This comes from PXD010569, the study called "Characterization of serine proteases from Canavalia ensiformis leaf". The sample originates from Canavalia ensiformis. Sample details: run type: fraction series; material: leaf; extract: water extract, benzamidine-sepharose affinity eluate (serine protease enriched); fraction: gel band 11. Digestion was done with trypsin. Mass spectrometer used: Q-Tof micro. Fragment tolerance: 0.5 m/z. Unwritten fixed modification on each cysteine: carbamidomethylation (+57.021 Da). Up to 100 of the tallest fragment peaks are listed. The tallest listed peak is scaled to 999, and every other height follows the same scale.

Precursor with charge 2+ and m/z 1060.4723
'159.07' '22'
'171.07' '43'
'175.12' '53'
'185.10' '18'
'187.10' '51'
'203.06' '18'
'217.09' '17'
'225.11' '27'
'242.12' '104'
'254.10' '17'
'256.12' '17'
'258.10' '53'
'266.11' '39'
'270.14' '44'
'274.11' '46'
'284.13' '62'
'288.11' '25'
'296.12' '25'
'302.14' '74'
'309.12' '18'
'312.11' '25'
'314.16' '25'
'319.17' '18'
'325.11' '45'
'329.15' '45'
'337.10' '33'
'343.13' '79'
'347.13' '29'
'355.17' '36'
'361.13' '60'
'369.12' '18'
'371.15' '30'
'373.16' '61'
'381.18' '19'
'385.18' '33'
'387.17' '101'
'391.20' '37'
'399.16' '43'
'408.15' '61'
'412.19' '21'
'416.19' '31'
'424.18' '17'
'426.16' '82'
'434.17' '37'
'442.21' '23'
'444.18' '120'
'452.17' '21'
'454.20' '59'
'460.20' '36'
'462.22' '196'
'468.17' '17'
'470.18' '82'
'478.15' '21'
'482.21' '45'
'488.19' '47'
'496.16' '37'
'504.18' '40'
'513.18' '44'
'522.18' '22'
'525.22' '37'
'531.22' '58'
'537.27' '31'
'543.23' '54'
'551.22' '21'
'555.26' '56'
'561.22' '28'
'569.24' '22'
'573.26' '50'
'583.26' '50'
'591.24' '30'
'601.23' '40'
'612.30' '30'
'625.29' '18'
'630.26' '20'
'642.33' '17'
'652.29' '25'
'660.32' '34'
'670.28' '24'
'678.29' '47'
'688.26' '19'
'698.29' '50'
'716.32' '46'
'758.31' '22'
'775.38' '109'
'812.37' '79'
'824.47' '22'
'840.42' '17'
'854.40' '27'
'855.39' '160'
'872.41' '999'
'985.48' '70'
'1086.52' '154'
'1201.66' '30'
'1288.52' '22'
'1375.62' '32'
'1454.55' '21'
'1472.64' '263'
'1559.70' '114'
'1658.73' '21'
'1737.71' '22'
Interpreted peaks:
- y1 +R, 175.12
- y3 +SE, 391.20
- y5 +EA, 591.24
- y6 +S, 678.29
- y7 +P, 775.38
- y8 +P, 872.41
- y9 +L, 985.48
- y10 +T, 1086.52
- y11 +D, 1201.66
- y11²⁺, 601.23
- y12 +S, 1288.52
- y13 +S, 1375.62
- y14 +P, 1472.64
- y15 +S, 1559.70
- b4, 347.13
- b6 +DV, 561.22
- y3-H2O, 373.16
- y5-H2O, 573.26
- y6-H2O, 660.32
- y7-NH3, 758.31
- y8-H2O, 854.40
- y8-NH3, 855.39
- b2-H2O, 171.07
- b3-H2O, 242.12
- b4-H2O, 329.15
- b6-H2O, 543.23
- b7-H2O, 630.26
- a4, 319.17
- a5, 434.17
- b5-H2O or y4-H2O, 444.18
- b5 or y4, 462.22
Proposed peptide: TSASDVSPSSDTLPPSEASER [99%]
PTMs: none
Molecular formula: C85H138N24O39
Calculated mass: 2118.9553 Da
Explained intensity: 55%
Backbone bonds with an ion: 14 of 20
Protein: Carbonic anhydrase (VNO77_35485, A0AAN9PZ11)
Residues: 111-131